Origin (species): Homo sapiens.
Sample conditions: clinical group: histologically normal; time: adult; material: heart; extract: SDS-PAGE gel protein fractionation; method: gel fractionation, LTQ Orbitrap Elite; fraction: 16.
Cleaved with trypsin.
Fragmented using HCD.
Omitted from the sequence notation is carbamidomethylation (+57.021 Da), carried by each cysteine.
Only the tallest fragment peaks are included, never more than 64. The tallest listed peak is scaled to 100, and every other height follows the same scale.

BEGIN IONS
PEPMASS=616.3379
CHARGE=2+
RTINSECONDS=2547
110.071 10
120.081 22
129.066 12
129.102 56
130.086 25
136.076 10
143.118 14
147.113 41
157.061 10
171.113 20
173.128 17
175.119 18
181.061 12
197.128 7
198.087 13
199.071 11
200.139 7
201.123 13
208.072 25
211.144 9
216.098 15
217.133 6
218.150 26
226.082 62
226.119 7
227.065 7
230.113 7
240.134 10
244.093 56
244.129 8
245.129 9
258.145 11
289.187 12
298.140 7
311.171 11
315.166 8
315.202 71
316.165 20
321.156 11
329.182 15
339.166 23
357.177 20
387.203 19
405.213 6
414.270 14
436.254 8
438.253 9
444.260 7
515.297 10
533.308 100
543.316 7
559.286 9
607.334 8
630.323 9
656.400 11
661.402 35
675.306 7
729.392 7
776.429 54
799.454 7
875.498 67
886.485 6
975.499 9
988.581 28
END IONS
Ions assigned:
- y1, 147.113
- y2, 218.150
- y3, 289.187
- y4, 436.254
- y5, 533.308
- y6, 661.402
- y7, 776.429
- y8, 875.498
- y8 2+, 438.253
- y9, 988.581
- b1, 157.061
- b2, 244.093
- b3, 357.177
- y1-H2O, 129.102
- y1-NH3, 130.086
- y2-H2O, 200.139
- y2-NH3, 201.123
- b2-H2O, 226.082
- b2-NH3, 227.065
- b3-H2O, 339.166
- a1, 129.066
- a2, 216.098
- a3, 329.182
- precursor-H2O 2+, 607.334
- internal PF-CO, 217.133
- internal DK, 244.129
- internal PF, 245.129
- internal PFA, 316.165
- internal PFAA, 387.203
- internal KPFA, 444.260
- F immonium, 120.081
Match: (+42.01)-NSLVDKPFAAK (very high)
PTMs: acetylation on the N-terminus | Formula: C56H90N14O17 | Calculated monoisotopic mass: 1230.6608 Da | Backbone bonds with an ion: 10 of 10 | Taxon: Homo sapiens | Precursor neutral mass: 1230.661 Da | Stretches of unproven order: none